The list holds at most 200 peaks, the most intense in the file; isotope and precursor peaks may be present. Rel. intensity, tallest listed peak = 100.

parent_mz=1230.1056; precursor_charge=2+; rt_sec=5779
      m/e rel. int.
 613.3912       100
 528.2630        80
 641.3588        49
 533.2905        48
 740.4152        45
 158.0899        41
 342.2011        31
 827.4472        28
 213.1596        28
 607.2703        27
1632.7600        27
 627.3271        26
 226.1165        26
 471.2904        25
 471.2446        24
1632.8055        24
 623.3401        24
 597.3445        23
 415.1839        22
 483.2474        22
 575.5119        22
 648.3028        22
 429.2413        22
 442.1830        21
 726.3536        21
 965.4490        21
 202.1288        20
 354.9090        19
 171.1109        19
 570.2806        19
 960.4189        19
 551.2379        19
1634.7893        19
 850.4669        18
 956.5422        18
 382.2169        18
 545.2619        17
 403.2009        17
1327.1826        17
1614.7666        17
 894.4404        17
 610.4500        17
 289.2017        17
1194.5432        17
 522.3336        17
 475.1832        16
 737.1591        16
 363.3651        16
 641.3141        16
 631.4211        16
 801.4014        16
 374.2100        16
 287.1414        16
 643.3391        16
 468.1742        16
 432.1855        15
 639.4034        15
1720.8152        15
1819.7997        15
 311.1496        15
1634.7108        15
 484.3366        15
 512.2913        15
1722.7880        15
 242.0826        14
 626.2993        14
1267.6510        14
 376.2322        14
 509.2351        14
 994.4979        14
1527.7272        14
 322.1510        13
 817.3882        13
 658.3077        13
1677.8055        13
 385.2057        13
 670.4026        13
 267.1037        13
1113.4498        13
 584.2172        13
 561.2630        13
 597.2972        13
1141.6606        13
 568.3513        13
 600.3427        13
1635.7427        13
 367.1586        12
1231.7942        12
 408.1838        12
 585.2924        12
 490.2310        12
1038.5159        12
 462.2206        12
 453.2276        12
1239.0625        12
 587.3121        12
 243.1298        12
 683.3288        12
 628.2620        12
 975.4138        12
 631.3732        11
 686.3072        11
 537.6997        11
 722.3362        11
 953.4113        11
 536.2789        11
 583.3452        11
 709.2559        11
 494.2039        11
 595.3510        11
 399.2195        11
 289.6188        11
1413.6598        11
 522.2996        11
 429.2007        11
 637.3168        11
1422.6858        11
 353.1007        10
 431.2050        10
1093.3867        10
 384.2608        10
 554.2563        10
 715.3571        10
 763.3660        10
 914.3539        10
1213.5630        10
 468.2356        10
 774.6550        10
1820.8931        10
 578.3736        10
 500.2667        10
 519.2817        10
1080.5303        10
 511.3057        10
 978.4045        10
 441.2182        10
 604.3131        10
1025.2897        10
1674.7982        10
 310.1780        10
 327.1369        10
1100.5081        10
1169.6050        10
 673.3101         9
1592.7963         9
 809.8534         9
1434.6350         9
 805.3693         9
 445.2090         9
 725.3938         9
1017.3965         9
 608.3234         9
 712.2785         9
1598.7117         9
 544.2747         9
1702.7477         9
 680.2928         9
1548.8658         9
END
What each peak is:
- 533.2905: y5
- 648.3028: y6
- 965.4490: y9
- 1632.7600: y15
- 213.1596: b2
- 342.2011: b3
- 471.2446: b4
- 528.2630: b5
- 641.3588: b6
- 740.4152: b7
- 827.4472: b8
- 158.0899: y1-NH3
- 1614.7666: y15-H2O
- 1702.7477: y16-NH3
- 453.2276: b4-H2O
- 623.3401: b6-H2O
- 500.2667: a5
- 399.2195: int. EGIV
- 415.1839: int. VEEG
Matches:
* LVEEGIVSPNDLDLVMSDGLGMR, probability 99%
Bond coverage: 10 of 22; Taxon: Rattus norvegicus; Precursor neutral mass: 2458.197 Da; Order taken from the database: L1-V2, P9-L14, V15-S17, G19-R23

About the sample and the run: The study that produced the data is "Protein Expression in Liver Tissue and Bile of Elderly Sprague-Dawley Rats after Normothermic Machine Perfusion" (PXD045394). organism=Rattus norvegicus. Sample details: strain: Sprague-Dawley; material: liver tissue. Peptides were produced with trypsin as the protease. Acquisition instrument: impact II.